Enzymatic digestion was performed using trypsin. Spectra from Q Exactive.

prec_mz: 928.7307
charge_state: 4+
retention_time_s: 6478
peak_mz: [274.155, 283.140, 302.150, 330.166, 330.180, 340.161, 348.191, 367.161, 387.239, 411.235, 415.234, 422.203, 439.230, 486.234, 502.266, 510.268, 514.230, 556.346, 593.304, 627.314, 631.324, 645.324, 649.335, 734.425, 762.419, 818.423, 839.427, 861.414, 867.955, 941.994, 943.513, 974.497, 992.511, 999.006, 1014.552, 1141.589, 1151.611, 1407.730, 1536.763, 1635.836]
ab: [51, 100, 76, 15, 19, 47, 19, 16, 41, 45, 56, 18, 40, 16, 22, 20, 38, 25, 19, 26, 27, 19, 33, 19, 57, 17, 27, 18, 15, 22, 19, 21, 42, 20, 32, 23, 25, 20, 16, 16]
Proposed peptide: ETPGFISFLPGQGVATLDFVVEGAQHAC(+57.02)ARPQLAK
Reliability: probable
Lower-ranked matches: -
PTMs: carbamidomethylation on C28; Formula: C167H259N45O49S; Intensity explained: 71%; Stretches of unproven order: E1-I6, S7-L9, P10-V14, A15-L17, D18-F19, G23-Q25, C28-R30, P31-K35
Peaks accounted for: y(5) = 556.346, y(8) = 943.513, y(9) = 1014.552, y(10) = 1151.611, y(13) = 1407.730, y(14) = 1536.763, y(15) = 1635.836, y(15)(2+) = 818.423, y(16)(2+) = 867.955, y(18)(2+) = 999.006, y(21)(2+) = 1141.589, b(6) = 645.324, b(9) = 992.511, b(4)-18 = 367.161, b(5)-18 = 514.230, b(6)-18 = 627.314, b(8)-18 = 861.414, b(9)-18 = 974.497, int(PGQ) = 283.140, int(PGF) = 302.150, int(TLD) = 330.166, int(FIS-18) = 330.180, int(PGQG) = 340.161, int(FIS) = 348.191, int(PGFI) = 415.234, int(PGQGV) = 439.230, int(PGFIS) = 502.266, int(PGQGVA) = 510.268, int(PGFISF) = 649.335